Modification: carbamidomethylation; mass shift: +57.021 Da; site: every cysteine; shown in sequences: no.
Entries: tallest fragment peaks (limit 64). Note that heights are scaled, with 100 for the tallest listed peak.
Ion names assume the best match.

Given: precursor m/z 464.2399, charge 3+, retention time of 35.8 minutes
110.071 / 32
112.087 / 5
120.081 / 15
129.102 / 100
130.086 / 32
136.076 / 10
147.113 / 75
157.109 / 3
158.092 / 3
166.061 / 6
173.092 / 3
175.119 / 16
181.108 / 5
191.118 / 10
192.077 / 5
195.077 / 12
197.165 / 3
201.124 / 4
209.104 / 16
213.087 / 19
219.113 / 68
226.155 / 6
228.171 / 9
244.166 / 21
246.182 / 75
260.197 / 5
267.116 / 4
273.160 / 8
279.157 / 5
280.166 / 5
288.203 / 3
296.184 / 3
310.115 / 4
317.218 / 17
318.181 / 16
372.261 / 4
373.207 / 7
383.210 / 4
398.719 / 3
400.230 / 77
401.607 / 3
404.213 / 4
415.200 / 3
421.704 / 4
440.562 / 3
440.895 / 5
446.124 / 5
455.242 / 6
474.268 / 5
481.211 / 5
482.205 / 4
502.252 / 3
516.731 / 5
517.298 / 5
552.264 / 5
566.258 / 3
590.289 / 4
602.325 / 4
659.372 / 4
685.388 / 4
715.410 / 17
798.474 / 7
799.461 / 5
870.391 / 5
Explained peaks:
imm H	110.071
y1-H2O	129.102
y1-NH3	130.086
y1	147.113
a2	181.108
b2	209.104
y2	260.197
y7++	398.719
b8-H2O++	421.704
y12+++	440.562
y12+++ 13C	440.895
b5	482.205
b10++	516.731
b11++	566.258
y6	659.372
Peptide matches:
1) AHESGIHQDGVLK (firm)
Modifications: none; Theoretical neutral mass: 1389.7001 Da; Mass error: -1.6 ppm; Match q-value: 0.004; Taxon: Dehalobacter restrictus; Precursor neutral mass: 1389.698 Da; Residues the ladder does not order: E3-G5, Q8-G10

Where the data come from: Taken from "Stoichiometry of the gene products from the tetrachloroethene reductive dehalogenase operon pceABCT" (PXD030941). The material is from Dehalobacter restrictus. Digestion enzyme: trypsin. Acquired on Orbitrap Exploris 480 with HCD.